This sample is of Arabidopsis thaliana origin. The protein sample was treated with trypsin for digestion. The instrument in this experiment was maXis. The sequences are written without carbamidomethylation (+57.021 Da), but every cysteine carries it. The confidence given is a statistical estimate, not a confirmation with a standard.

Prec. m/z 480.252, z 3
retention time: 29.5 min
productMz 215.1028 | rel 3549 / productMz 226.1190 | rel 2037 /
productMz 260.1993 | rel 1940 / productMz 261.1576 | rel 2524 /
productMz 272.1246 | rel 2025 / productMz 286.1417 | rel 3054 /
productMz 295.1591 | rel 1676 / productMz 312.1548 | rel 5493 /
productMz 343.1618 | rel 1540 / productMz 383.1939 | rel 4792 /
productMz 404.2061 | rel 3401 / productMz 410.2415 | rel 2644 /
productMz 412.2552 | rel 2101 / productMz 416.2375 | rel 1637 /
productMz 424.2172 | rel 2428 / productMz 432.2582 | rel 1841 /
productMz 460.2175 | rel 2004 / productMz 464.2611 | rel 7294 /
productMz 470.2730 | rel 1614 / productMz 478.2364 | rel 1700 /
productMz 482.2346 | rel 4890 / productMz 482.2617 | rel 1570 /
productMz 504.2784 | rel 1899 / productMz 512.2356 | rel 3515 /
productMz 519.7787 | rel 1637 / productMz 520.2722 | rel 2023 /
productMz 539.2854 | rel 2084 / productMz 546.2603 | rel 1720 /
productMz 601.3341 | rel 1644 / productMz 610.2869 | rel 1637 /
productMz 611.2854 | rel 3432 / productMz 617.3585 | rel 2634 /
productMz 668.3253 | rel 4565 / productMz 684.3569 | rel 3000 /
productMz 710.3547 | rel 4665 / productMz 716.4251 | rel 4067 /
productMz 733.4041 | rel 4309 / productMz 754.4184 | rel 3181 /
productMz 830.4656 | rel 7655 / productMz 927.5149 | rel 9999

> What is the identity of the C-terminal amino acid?
Lysine (K).

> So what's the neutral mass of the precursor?
Taking the proton mass 1.00728 off the m/z and then multiplying by 3 gives 1437.734 Da.

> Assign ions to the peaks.
260.1993,y2 +LK
733.4041,y6
830.4656,y7 +P
927.5149,y8 +P
464.2611,y8^2+
312.1548,b3 +PDV
383.1939,b4 +A
512.2356,b5 +E
519.7787,y9-H2O^2+
520.2722,y9-NH3^2+
286.1417,internal-DVA
410.2415,internal-PPSK
539.2854,internal-PPSKE
668.3253,internal-PPSKEE
684.3569,internal-PSKEEL

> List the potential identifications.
{"PDVAEPPSKEELK": "99%"}

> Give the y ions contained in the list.
y2, y6, y7 and y8.

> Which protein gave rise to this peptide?
Uncharacterized protein AT4g18900 (At4g18900, O49405), residues 447 to 459; number of other genes with the same peptide: 3.

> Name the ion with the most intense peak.
Ion: y8. m/z: 927.5149. Corresponds to the last 8 residues (PPSKEELK), charge 1+.

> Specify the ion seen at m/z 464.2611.
m/z 464.2611 is identified as y8^2+, representing the last 8 residues (PPSKEELK), charge 2+.